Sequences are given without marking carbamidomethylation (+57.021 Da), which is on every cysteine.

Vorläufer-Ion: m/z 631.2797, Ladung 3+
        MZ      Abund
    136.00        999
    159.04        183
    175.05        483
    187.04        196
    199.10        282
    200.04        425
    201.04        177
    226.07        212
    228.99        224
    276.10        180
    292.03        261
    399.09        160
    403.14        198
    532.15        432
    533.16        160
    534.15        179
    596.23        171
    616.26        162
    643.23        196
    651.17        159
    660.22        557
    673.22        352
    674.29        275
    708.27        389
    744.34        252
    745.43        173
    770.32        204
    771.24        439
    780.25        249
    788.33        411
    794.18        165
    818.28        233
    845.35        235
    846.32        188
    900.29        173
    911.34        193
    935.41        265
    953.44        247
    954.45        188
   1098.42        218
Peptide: YQWDNSYFQQEIDR (secure)
Elemental formula: C85H114N22O28 | Error: -0.0 ppm | Bond coverage: 9 of 13 | Species: Trichodesmium erythraeum | Order not fixed by the main ion series: Y1-Q2, D4-S6, I12-D13
Ions assigned: 175.05 = y1+, 403.14 = y3+, 532.15 = y4+, 660.22 = y5+, 788.33 = y6+, 935.41 = y7+, 1098.42 = y8+, 708.27 = y11++, 292.03 = b2+, 794.18 = b6+, 643.23 = y5-NH3+, 770.32 = y6-H2O+, 771.24 = y6-NH3+, 136.00 = Imm-Y, 159.04 = Imm-W, 533.16 = y4+ M+1

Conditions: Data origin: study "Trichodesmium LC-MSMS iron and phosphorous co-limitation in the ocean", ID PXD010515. Sample species: Trichodesmium erythraeum IMS101. Sample details: strain: IMS101. Digestion: trypsin. The instrument was Orbitrap Fusion. Fragment tolerance: 0.5 m/z.